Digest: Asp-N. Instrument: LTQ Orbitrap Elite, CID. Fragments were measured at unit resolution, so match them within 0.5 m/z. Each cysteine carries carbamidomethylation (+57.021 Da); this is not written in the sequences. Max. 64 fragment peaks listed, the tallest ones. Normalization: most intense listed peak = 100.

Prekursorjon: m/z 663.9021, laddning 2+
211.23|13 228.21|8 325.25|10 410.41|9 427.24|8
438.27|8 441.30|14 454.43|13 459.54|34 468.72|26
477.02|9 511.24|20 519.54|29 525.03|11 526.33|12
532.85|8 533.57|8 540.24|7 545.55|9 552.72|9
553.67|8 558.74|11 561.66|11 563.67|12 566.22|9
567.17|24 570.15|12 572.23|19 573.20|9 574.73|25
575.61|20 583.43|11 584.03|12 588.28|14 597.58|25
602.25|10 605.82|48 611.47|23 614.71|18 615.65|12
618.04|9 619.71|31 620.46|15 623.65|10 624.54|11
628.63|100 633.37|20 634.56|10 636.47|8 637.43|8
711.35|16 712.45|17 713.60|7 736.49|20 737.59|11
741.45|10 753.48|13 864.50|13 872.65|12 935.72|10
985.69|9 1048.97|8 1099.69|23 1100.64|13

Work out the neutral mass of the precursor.
Using (m/z − 1.00728) × 2, the mass is 1325.790 Da.

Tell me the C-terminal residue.
Alanine, i.e. A.

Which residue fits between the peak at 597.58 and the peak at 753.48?
The gap amounts to 155.90; the matching residue is arginine (R) at residue mass 156.10.

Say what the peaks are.
211.23 b2-NH3, 228.21 b2, 325.25 b3-NH3, 438.27 b4-NH3, 526.33 b5, 533.57 b10^2, 597.58 b6, 619.71 b12^2 or y12-H2O^2, 628.63 y12^2, 736.49 b7-NH3, 737.59 b7-NH3 M+1, 753.48 b7, 872.65 y9, 935.72 b9-NH3, 985.69 y10, 1099.69 y11, 1100.64 y11 M+1

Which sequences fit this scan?
1) ARNLAARKAITAA: 99%